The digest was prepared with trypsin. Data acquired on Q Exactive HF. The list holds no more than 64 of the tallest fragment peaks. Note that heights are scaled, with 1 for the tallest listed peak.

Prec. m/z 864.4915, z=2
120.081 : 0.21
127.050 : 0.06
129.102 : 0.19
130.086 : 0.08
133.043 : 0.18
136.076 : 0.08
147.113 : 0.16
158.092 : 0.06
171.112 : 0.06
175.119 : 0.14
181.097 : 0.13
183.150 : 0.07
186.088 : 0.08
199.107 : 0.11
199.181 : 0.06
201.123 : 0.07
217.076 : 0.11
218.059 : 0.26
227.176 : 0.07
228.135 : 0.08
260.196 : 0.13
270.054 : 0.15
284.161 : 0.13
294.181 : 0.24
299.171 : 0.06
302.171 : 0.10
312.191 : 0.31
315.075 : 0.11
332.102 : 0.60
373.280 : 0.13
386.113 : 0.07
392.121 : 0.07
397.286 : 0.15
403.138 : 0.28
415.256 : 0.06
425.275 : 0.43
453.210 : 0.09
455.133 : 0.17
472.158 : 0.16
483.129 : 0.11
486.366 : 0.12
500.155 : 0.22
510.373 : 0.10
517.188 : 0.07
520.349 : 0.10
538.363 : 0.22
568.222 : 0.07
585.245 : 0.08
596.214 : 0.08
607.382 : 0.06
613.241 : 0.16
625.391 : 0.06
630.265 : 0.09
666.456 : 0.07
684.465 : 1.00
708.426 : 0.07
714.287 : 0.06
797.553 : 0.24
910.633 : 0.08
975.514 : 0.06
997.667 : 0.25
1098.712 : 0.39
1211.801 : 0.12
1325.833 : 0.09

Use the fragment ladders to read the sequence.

Precursor m/z = 864.4915, charge = 2+, neutral mass = 1726.968 Da.

y-ion ladder, read starting at the C-terminus, from H2O plus a proton (19.018):
y1 147.113: +128.095 = K
y2 260.196: +113.083 = L/I
y3 373.280: +113.084 = L/I
y4 486.366: +113.086 = L/I
y6 684.465: +198.099 = a gap consistent with P + T
y7 797.553: +113.088 = L/I
y8 910.633: +113.080 = L/I
y9 997.667: +87.034 = S
y10 1098.712: +101.045 = T
y11 1211.801: +113.089 = L/I
y12 1325.833: +114.032 = N
Interval from the last y ion to the full peptide (MH+): 402.14 = a gap (residues unknown)

Start at 1.007 (a proton) and follow the b series from the N-terminus:
b2 218.059: +217.052 = a gap consistent with C(+57.02) + G
b3 332.102: +114.043 = N
b4 403.138: +71.036 = A
b5 517.188: +114.050 = N
b6 630.265: +113.077 = L/I

Together the steps give [217.052 Da]NANLTSLL[198.099 Da]LLLK, with each open stretch written as its mass. L = Leu or Ile.

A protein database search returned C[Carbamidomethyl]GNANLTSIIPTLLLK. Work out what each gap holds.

Gap 217.052 -> C[Carbamidomethyl]G (217.052)
Gap 198.099 -> PT (198.100)
Calculated mass 1726.965 Da; observed 1726.968 Da.

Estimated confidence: 99%
Peak identities:
129.102 y1-H2O
130.086 y1-NH3
133.043 a1
147.113 y1
158.092 int(NA-CO)
171.112 int(PT-CO)
181.097 int(PT-H2O)
186.088 int(NA)
199.107 int(PT)
199.181 int(II-CO)
201.123 int(SI)
218.059 b2
227.176 int(II)
228.135 int(NL)
260.196 y2
284.161 int(LTS-H2O)
294.181 int(IPT-H2O)
299.171 int(ANL)
302.171 int(LTS)
312.191 int(IPT)
315.075 b3-NH3
332.102 b3
373.280 y3
386.113 b4-NH3
403.138 b4
415.256 int(LTSI)
425.275 int(IIPT)
486.366 y4
500.155 b5-NH3
517.188 b5
538.363 int(PTLLL)
613.241 b6-NH3
630.265 b6
666.456 y6-H2O
684.465 y6
714.287 b7-NH3
797.553 y7
910.633 y8
997.667 y9
1098.712 y10
1211.801 y11
1325.833 y12